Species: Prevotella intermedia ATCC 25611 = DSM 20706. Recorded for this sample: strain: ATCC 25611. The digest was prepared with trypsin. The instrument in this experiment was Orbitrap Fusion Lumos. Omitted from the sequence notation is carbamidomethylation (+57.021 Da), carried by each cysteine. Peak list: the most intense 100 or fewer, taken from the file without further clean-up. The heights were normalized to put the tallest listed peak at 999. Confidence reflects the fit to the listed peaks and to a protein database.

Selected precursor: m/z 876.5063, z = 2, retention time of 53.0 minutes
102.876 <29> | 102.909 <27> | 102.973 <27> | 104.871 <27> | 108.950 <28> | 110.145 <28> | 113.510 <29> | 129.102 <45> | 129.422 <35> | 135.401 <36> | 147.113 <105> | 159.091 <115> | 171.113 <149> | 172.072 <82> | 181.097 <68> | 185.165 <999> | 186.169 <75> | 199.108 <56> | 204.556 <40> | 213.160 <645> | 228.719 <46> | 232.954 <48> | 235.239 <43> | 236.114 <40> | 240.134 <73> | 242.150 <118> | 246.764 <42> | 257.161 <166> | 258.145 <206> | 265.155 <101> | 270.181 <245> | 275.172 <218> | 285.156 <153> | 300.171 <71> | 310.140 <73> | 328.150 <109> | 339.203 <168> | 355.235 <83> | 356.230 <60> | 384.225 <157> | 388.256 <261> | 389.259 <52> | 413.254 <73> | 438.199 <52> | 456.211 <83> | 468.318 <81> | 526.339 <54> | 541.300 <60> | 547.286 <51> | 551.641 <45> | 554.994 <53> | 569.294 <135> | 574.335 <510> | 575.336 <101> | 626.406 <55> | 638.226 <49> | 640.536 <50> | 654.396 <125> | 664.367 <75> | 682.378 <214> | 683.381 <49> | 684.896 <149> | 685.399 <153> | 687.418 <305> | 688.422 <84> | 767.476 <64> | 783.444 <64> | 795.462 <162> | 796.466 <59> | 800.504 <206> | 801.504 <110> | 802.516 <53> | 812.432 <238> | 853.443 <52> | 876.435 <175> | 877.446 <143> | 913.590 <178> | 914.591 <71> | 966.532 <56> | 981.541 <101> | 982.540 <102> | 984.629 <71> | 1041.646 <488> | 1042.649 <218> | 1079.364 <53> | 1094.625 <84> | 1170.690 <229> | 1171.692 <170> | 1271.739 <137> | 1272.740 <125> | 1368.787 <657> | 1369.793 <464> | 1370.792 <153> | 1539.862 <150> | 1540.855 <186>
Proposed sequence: VIGNPTEGALLLWIQK (prob. 99%)
PTMs: none | Elemental formula: C82H134N20O22 | Calculated mass: 1750.9982 Da | Precursor error: -0.1 ppm | Cleavages seen: 14 of 15 | From protein: Haloacid dehalogenase (CUB97_09210, A0A2M8MBE9) | Protein positions: 235-250 | Species: Prevotella intermedia | Precursor neutral mass: 1750.998 Da | Residues whose order the peaks leave open: V1-I2
Fragment annotation: 129.10 = y1-H2O+, 147.11 = y1+, 159.09 = imm(W), 171.11 = internal-IG, 172.07 = internal-GN, 181.10 = internal-PT-H2O, 185.17 = a2+, 186.17 = a2+ iso1, 199.11 = internal-PT, 213.16 = b2+, 242.15 = internal-IQ, 257.16 = y2-H2O+, 258.15 = y2-NH3+, 270.18 = b3+, 275.17 = y2+, 285.16 = internal-IGN, 300.17 = internal-LW, 310.14 = internal-PTE-H2O, 328.15 = internal-PTE, 355.24 = internal-GALL, 356.23 = a4+, 384.23 = b4+, 388.26 = y3+, 389.26 = y3+ iso1, 413.25 = internal-LLW, 456.21 = internal-PTEGA, 526.34 = internal-LLLW, 569.29 = internal-PTEGAL, 574.34 = y4+, 575.34 = y4+ iso1, 684.90 = y12++, 685.40 = y12++ iso1, 687.42 = y5+, 688.42 = y5+ iso1, 800.50 = y6+, 801.50 = y6+ iso1, 913.59 = y7+, 914.59 = y7+ iso1, 984.63 = y8+, 1041.65 = y9+, 1042.65 = y9+ iso1, 1170.69 = y10+, 1171.69 = y10+ iso1, 1271.74 = y11+, 1272.74 = y11+ iso1, 1368.79 = y12+, 1369.79 = y12+ iso1, 1370.79 = y12+ iso2, 1539.86 = y14+, 1540.86 = y14+ iso1